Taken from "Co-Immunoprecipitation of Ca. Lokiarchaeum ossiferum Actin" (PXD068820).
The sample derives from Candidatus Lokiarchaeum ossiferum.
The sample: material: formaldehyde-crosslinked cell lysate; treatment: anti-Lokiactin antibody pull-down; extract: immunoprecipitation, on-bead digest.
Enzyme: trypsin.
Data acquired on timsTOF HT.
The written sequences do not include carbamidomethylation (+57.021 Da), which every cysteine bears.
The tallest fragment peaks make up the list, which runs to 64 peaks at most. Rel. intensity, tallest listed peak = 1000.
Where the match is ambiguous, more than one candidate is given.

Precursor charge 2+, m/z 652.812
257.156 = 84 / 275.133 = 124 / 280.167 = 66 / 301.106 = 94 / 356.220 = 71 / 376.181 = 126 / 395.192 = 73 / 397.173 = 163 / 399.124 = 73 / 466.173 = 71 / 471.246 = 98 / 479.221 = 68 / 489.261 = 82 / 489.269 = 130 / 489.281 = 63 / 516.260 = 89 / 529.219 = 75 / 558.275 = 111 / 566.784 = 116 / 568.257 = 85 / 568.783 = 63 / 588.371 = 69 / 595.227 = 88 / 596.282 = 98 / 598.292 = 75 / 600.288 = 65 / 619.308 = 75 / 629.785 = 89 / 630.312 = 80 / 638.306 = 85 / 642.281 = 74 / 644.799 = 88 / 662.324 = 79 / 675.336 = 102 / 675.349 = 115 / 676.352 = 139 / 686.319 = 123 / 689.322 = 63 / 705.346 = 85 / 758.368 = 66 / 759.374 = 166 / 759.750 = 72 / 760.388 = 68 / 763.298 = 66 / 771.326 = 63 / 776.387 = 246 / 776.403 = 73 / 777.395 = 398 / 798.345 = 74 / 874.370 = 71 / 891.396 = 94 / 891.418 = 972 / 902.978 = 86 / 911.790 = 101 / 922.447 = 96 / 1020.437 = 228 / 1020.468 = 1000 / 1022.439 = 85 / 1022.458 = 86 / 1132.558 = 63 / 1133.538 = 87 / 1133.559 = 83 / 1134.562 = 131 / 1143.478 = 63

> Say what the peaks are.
{"y3 +NDK": 376.181, "y4 +L": 489.269, "y5 +W": 675.349, "y6 +T": 776.387, "y7 +D": 891.418, "y8 +E": 1020.468, "y9 +I": 1133.538, "b5": 529.219, "y6-17": 759.374, "y9-18^2": 558.275, "b4-17": 397.173, "b7-18": 798.345, "a3": 257.156}

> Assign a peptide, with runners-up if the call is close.
GNIEDTWLNDK - 0.99

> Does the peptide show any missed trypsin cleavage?
No, none.